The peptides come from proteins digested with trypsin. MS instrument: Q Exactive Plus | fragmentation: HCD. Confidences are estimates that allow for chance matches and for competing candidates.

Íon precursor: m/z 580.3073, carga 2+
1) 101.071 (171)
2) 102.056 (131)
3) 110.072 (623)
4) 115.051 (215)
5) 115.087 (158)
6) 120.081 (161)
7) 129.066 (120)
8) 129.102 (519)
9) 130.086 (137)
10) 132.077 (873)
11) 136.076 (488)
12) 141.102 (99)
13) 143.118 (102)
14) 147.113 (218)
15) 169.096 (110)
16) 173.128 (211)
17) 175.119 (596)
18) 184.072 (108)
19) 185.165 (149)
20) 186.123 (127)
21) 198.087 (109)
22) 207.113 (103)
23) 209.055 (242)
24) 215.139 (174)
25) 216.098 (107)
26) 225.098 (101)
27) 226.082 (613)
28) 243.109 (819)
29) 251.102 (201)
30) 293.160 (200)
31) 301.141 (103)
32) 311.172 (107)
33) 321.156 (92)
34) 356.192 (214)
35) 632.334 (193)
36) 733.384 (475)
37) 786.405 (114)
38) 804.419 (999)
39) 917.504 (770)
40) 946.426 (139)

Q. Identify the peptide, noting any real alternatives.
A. NQLATNTLER, 0.99

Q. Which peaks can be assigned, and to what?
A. 804.419 = y7 | 243.109 = b2 | 917.504 = y8 | 226.082 = b2-NH3 | 175.119 = y1 | 733.384 = y6 | 356.192 = b3 | 632.334 = y5 | 215.139 = int(TL) | 101.071 = imm. Q | 102.056 = imm. E | 786.405 = y7-H2O | 198.087 = int(TN-H2O) | 216.098 = int(TN) | 225.098 = b2-H2O

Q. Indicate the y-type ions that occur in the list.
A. y1, y5, y6, y7 and y8.

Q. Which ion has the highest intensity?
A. m/z 804.419, ion y7, the last 7 residues (ATNTLER), charge 1+.

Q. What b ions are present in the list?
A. b2 and b3.